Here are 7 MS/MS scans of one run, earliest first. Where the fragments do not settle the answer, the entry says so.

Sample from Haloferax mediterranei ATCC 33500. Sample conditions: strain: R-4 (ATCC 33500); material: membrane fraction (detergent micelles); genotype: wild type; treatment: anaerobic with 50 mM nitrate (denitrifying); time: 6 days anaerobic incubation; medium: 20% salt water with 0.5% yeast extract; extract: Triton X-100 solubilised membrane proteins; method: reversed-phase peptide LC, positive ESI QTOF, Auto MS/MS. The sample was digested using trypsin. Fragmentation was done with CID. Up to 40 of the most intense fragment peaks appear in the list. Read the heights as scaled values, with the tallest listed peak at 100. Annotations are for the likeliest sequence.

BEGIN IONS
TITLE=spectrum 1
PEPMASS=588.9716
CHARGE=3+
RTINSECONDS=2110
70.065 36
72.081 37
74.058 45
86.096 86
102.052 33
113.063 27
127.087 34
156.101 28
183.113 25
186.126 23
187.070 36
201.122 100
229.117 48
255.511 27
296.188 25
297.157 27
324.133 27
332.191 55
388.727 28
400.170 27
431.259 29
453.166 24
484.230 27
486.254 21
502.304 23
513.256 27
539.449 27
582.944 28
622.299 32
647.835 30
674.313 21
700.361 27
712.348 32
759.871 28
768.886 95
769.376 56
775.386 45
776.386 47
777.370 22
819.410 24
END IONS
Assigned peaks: 332.191: y4, 431.259: y5, 502.304: y6, 775.386: y9, 486.254: y11²⁺, 647.835: y14²⁺, 712.348: y15²⁺, 768.886: y16²⁺, 229.117: b2, 700.361: y8-H2O, 759.871: y16-H2O²⁺, 201.122: a2, 187.070: internal EG, 70.065: imm(P), 72.081: imm(V), 86.096: imm(L/I)
Assignment: EVIEGHEPVGESAVGAGK
Conf.: 0.90
Modifications: none
Explained intensity: 51%
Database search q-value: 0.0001
Order taken from the database: E1-V2, G5-E7, P8-V9, G10-S12, G15-K18

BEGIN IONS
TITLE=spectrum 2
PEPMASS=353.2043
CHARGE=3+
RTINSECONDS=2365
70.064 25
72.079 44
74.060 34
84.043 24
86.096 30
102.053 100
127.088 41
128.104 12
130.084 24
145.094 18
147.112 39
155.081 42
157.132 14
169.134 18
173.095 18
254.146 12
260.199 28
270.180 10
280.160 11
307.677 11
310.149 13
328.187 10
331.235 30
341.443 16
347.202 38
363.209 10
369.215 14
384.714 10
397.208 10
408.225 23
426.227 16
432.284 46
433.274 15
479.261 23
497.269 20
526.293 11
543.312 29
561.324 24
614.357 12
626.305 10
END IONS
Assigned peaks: 147.112: y1, 74.060: y1²⁺, 260.199: y2, 331.235: y3, 432.284: y4, 561.324: y5, 155.081: b2, 254.146: b3, 426.227: b5, 497.269: b6, 626.305: b7, 130.084: y1-NH3, 543.312: y5-H2O, 614.357: y6-H2O, 307.677: y6-H2O²⁺, 408.225: b5-H2O, 479.261: b6-H2O, 127.088: a2, 347.202: parent-H2O³⁺, 70.064: imm(P), 72.079: imm(V), 84.043: imm(E-H2O), 86.096: imm(L/I), 102.053: imm(E)
Assignment: GPVTAAETAIK
Conf.: 0.99
Modifications: none
Explained intensity: 77%
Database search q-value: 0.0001
Order taken from the database: G1-P2, T4-A5

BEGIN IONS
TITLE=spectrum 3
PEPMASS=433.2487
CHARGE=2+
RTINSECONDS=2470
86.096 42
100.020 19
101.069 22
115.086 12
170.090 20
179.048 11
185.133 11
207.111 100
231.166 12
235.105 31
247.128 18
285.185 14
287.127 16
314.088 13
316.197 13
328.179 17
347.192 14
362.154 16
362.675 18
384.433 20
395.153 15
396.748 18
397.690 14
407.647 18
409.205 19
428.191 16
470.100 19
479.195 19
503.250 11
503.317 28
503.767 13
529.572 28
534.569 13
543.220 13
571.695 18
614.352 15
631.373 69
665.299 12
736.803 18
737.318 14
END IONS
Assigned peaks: 503.317: y5, 631.373: y6, 316.197: y6²⁺, 235.105: b2, 614.352: y6-NH3, 207.111: a2, 86.096: imm(L/I)
Assignment: SFQSLVGK
Conf.: 0.75

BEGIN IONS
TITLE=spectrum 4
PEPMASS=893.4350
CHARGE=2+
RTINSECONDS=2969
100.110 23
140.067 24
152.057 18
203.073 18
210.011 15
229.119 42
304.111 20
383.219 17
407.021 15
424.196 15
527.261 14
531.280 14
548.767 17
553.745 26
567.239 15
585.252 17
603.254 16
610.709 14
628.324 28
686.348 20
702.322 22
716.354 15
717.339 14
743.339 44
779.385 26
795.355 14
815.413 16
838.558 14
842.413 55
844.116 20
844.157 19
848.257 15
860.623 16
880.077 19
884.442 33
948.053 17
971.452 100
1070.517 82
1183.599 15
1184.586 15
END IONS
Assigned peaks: 383.219: y3, 527.261: y5, 628.324: y6, 743.339: y7, 842.413: y8, 971.452: y9, 1070.517: y10, 1183.599: y11, 686.348: y13²⁺, 779.385: y15²⁺, 229.119: b2, 603.254: b6, 716.354: b7, 815.413: b8, 585.252: b6-H2O, 884.442: parent-H2O²⁺
Assignment: LDADSTLVEVDTSGHAR
Conf.: 0.99
Modifications: none
Explained intensity: 57%
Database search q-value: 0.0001
Order taken from the database: L1-D2, A3-D4, S5-T6, S13-G14, H15-R17

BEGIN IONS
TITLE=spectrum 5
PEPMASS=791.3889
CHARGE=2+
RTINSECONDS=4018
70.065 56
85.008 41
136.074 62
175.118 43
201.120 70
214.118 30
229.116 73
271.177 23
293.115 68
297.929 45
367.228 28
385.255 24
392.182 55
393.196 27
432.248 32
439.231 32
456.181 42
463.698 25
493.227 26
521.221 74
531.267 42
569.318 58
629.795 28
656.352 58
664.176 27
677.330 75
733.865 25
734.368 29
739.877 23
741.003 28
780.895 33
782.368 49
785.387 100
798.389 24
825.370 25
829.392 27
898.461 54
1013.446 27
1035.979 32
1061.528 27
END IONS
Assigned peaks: 175.118: y1, 432.248: y4, 569.318: y5, 656.352: y6, 785.387: y7, 393.196: y7²⁺, 898.461: y8, 1061.528: y9, 531.267: y9²⁺, 677.330: y11²⁺, 733.865: y12²⁺, 229.116: b2, 392.182: b3, 521.221: b4, 1013.446: b8, 201.120: a2, 493.227: a4, 782.368: parent-H2O²⁺, 136.074: imm(Y), 734.368: y12²⁺ isotope
Assignment: DIYEYIESHGTVR
Conf.: 0.99
Modifications: none
Explained intensity: 60%
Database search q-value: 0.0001
Order taken from the database: G10-V12

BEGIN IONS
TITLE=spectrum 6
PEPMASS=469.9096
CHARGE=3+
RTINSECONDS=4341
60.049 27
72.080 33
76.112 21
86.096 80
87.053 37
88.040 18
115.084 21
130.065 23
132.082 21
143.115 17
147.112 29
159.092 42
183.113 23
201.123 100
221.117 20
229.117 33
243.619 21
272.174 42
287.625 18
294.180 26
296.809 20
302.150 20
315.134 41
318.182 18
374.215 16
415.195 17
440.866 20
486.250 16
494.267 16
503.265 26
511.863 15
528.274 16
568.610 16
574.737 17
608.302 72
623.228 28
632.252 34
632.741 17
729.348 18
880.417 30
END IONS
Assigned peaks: 147.112: y1, 294.180: y2, 183.113: y3²⁺, 494.267: y4, 608.302: y5, 880.417: y8, 229.117: b2, 415.195: b3, 528.274: b4, 729.348: b6, 88.040: a1, 201.123: a2, 86.096: imm(L/I), 159.092: imm(W)
Assignment: DIWLNSANEAFK
Conf.: 0.90
Modifications: none
Explained intensity: 46%
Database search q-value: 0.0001
Order taken from the database: D1-I2, N5-S6

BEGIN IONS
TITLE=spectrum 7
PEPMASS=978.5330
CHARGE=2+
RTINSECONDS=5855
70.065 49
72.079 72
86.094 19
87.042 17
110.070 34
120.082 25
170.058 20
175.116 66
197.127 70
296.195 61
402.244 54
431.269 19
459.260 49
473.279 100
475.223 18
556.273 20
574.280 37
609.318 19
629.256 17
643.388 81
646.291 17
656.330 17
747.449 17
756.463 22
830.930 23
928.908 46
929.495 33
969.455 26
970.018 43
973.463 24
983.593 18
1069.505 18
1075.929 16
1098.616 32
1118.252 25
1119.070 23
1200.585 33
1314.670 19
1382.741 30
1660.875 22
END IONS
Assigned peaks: 175.116: y1, 402.244: y3, 473.279: y4, 643.388: y6, 756.463: y7, 983.593: y9, 1098.616: y10, 1382.741: y13, 1660.875: y15, 830.930: y15²⁺, 197.127: b2, 296.195: b3, 459.260: b4, 574.280: b5, 973.463: b9, 1200.585: b11, 556.273: b5-H2O, 1069.505: b10-H2O, 970.018: parent-NH3²⁺, 70.065: imm(P), 72.079: imm(V), 86.094: imm(L/I)
Assignment: VPVYDGNLDNIIGIANIR
Conf.: 0.98
Modifications: none
Explained intensity: 70%
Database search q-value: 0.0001
Order taken from the database: V1-P2, G6-L8, N10-I11, G13-I14, N16-I17